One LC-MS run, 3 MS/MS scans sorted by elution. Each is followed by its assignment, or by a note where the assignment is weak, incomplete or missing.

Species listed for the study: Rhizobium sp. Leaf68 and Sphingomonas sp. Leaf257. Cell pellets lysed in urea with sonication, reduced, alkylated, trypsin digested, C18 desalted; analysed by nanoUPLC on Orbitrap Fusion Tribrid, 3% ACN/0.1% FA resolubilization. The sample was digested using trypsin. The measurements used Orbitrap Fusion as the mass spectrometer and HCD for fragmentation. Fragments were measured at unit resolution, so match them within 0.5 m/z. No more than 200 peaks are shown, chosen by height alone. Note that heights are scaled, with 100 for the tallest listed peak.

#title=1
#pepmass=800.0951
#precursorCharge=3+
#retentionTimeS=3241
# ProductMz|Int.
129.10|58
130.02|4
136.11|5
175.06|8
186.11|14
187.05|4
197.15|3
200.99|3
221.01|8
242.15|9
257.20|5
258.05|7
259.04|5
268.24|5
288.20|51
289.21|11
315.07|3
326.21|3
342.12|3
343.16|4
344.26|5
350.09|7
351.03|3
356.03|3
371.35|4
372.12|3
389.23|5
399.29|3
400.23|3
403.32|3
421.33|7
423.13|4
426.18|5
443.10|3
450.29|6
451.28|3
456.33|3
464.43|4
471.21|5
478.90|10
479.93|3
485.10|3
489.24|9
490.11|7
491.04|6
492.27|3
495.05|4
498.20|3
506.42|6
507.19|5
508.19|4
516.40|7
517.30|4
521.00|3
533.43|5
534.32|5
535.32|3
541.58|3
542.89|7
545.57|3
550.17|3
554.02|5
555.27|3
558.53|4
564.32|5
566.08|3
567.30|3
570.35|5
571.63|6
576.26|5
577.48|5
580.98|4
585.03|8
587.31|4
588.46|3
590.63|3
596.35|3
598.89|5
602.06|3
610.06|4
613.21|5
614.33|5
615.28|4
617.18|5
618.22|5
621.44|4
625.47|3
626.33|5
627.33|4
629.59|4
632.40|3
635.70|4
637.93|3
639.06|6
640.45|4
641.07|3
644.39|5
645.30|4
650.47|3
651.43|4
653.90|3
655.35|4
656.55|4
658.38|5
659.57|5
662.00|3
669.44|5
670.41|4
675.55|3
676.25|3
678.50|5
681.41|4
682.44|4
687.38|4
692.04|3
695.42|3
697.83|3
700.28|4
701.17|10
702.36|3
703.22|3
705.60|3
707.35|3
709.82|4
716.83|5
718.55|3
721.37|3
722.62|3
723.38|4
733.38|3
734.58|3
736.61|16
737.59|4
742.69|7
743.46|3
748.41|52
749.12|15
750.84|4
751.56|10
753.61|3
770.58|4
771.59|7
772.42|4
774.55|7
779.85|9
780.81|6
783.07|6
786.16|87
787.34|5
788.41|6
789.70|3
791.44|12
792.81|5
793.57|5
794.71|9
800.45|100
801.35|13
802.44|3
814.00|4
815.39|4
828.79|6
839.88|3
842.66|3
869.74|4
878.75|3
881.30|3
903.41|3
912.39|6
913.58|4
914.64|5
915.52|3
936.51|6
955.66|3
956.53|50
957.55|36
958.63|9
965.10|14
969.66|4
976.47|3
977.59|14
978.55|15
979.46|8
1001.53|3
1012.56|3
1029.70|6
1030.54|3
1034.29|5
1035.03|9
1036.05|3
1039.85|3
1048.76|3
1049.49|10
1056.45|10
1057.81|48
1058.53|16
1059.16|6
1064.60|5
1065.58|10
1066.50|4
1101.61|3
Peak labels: y1 175.06, y2 288.20, y3 403.32, y4 516.40, y5 587.31, y6 644.39, y10 956.53, y10++ 478.90, y15++ 701.17, y16++ 736.61, y23++ 1057.81, y24+++ 748.41, b4 471.21, b23++ 1056.45, b12-H2O++ 585.03, a1 129.10, y10 13C 957.55
Sequences that fit:
- [+43.0058]-IKGEGNTAIATSAGKPGGTGAIDLR [75%]
Observed mass: 2397.263 Da

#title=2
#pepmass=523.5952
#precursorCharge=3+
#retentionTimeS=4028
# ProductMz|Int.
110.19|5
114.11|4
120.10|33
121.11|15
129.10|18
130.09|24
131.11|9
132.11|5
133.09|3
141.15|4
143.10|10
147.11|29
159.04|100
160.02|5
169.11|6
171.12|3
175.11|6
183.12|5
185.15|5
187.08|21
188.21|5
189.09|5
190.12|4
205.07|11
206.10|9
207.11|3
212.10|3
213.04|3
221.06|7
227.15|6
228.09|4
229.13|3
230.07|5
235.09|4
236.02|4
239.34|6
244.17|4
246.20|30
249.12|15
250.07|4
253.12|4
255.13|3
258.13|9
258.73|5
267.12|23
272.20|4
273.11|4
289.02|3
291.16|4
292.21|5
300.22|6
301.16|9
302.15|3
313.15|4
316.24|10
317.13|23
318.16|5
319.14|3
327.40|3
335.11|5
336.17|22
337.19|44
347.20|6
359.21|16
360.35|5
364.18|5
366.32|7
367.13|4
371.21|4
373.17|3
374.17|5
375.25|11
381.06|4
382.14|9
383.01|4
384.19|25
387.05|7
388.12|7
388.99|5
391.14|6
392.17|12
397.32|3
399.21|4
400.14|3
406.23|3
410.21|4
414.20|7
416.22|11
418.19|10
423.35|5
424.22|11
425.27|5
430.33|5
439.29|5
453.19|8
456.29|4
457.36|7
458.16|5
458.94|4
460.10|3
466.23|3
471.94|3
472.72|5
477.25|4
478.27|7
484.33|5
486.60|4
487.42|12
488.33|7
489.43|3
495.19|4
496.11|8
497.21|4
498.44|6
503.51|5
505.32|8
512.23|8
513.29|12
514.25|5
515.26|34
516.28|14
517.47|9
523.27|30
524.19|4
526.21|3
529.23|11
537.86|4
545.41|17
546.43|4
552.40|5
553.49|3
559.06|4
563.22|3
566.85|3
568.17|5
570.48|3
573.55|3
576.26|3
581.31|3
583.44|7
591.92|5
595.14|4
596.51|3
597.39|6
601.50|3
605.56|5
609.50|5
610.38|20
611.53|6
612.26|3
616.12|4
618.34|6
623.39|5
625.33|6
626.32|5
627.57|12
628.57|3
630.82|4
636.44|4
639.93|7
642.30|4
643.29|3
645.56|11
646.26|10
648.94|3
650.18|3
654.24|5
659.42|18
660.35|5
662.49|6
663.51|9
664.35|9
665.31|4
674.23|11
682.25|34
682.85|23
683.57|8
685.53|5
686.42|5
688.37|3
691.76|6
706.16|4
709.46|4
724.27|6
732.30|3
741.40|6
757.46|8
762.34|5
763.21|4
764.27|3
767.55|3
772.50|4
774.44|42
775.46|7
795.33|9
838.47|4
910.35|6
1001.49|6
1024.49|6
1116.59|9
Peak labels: y1 147.11, y2 246.20, y3 359.21, y4 545.41, y5 659.42, y6 774.44, y10 1116.59, y11++ 627.57, b2 187.08, b3 316.24, b4 453.19, b6 625.33, b7 682.25, b8 795.33, b9 910.35, b10 1024.49, y1-H2O 129.10, y1-NH3 130.09, y12-H2O++ 682.85, Imm-W 159.04, y3 13C 360.35, y4 13C 546.43, y5 13C 660.35, y6 13C 775.46
Sequences that fit:
- SVEHN[+0.9840]GGLDNWLVK [98%]
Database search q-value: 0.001
Observed mass: 1567.764 Da

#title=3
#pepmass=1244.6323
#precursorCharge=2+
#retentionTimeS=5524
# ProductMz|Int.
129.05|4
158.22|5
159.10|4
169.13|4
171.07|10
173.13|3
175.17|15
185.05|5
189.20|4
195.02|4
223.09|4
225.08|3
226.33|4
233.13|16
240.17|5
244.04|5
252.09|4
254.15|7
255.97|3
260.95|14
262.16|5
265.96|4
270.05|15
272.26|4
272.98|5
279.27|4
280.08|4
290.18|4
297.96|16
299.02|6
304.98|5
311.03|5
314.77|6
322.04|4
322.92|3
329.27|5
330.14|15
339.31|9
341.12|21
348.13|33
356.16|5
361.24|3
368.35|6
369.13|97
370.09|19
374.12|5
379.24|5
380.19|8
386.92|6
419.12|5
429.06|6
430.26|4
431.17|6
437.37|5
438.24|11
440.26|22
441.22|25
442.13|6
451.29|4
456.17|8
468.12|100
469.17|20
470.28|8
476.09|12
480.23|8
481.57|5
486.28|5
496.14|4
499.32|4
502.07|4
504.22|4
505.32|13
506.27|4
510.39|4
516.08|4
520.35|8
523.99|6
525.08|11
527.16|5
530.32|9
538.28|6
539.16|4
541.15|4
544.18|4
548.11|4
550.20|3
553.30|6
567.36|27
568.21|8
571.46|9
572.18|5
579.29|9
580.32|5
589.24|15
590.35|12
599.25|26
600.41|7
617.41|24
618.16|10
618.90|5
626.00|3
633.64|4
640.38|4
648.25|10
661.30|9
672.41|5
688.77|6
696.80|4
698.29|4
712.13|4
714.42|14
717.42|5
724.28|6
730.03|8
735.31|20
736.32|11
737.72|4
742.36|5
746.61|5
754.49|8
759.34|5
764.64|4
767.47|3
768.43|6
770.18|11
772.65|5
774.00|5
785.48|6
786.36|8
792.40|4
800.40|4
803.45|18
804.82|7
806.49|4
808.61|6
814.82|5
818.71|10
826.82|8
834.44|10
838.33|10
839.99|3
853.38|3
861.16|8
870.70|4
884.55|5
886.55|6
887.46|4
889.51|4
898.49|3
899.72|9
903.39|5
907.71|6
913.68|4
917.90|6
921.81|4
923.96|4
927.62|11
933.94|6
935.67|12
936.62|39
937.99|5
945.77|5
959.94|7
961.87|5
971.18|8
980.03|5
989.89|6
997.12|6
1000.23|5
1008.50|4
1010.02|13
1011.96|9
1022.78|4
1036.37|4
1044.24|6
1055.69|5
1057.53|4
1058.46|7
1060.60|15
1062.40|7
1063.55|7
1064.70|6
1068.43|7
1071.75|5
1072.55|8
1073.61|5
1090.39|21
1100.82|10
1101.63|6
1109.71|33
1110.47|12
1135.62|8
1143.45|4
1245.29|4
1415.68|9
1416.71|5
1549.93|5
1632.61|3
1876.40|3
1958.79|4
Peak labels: y1 175.17, y2 290.18, y4 520.35, y5 648.25, y6 735.31, y7 834.44, y9 1063.55, y13 1415.68, y21++ 1109.71, b5 530.32, b6 617.41, b7 714.42, b8 785.48, b9 886.55, b11 1072.55, b6-H2O 599.25, b8-H2O 767.47, a2 129.05, a4 339.31, b6-H2O 13C 600.41, y6 13C 736.32, b11 13C 1073.61, y13 13C 1416.71
Sequences that fit:
- VGIPYSPATGEPIAAQTVSQMVDR with an M+1 precursor [98%]
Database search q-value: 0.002
Observed mass: 2487.250 Da (M+1 peak)